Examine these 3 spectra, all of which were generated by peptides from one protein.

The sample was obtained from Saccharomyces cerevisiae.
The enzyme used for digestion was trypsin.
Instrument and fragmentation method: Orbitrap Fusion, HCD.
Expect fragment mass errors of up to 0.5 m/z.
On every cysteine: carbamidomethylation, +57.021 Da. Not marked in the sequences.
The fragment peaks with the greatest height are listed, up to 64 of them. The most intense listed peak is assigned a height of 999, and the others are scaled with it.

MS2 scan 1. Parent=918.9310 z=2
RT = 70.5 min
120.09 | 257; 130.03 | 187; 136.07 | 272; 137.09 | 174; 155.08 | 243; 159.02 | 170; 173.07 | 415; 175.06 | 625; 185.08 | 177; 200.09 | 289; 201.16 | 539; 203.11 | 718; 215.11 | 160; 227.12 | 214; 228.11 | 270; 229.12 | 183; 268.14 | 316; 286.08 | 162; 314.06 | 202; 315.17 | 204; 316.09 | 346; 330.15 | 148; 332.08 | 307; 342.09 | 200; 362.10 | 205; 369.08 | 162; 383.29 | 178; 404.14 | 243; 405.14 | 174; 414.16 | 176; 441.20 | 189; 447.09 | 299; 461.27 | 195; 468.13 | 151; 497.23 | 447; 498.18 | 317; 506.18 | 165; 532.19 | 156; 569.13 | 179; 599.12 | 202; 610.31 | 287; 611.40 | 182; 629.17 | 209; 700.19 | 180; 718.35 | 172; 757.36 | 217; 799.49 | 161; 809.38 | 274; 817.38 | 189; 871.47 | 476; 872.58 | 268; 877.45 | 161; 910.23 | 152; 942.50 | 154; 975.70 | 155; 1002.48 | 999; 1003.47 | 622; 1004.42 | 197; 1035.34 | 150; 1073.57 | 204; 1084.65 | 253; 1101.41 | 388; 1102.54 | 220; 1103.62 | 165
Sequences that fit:
* MAEDSTTVMNFLNDLK(+8): very strong
Identified fragments:
y8	1002.48
b2	203.11
a2	175.06
y8 isotope	1003.47
y7	871.47
y4	497.23
y9	1101.41
y2	268.14
b3	332.08
b4	447.09
y5	610.31
y7 isotope	872.58
imm. F	120.09
y1	155.08
y9 isotope	1102.54
y6	757.36
b3-H2O	314.06
b8-H2O	817.38
y3	383.29
b2-H2O	185.08
a5	506.18

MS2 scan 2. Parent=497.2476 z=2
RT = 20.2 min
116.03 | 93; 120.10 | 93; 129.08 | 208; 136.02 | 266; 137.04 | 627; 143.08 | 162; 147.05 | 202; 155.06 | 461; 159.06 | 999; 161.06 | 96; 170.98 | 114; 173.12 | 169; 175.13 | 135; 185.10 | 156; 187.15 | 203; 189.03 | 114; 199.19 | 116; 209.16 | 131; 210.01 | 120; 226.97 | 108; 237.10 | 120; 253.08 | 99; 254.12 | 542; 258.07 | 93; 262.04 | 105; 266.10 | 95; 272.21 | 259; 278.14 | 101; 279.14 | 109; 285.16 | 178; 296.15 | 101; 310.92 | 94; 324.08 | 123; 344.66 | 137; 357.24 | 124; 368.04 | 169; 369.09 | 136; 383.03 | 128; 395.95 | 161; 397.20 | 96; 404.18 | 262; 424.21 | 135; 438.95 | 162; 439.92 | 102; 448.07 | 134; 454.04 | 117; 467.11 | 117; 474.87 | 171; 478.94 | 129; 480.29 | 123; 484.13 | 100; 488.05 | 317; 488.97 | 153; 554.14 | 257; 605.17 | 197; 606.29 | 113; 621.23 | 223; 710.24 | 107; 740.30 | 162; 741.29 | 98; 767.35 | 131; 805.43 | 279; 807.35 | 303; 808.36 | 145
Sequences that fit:
* SVWHDDVK(+8): very strong
Identified fragments:
y1-H2O	137.04
y2	254.12
y1	155.06
precursor-H2O 2+	488.05
y6	807.35
y6 2+	404.18
y5	621.23
b2	187.15
b6	740.30
y6 isotope	808.36
y2-NH3	237.10
y4	484.13
b6 isotope	741.29

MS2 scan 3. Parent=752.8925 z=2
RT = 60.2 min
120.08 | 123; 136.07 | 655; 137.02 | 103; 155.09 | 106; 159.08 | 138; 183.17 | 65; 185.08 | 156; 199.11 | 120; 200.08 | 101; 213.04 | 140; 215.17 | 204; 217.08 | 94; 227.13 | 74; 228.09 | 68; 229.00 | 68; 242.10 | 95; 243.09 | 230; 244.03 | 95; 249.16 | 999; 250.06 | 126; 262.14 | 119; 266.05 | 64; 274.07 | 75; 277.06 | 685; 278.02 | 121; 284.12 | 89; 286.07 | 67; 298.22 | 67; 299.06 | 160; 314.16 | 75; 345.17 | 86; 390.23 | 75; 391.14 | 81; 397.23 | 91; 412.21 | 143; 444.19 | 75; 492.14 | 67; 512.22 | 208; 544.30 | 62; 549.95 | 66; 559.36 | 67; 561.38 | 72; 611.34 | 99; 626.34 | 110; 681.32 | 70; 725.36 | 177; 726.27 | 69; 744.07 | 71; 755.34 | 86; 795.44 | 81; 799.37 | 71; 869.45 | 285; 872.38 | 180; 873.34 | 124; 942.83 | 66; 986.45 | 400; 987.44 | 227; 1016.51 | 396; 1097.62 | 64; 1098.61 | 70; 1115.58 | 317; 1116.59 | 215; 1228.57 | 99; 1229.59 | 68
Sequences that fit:
* YLLENFNVDLEK(+8): very strong
Identified fragments:
a2	249.16
b2	277.06
y8	986.45
y9	1115.58
y8 isotope	987.44
y9 isotope	1116.59
y4	512.22
y7	872.38
y6	725.36
y7 isotope	873.34
imm. F	120.08
y1	155.09
y5	611.34
y10	1228.57
y3	397.23
y2	284.12
b3	390.23
precursor-H2O 2+	744.07
y9-NH3	1098.61
y6 isotope	726.27
y10 isotope	1229.59
y9-H2O	1097.62
y2-H2O	266.05

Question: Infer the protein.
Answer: Saccharolysin (PRD1, P25375).

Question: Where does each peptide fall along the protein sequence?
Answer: MAEDSTTVMNFLNDLK (306-321), YLLENFNVDLEK (366-377), SVWHDDVK (413-420).

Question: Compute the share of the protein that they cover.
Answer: 5%, that is 36 of 712 residues.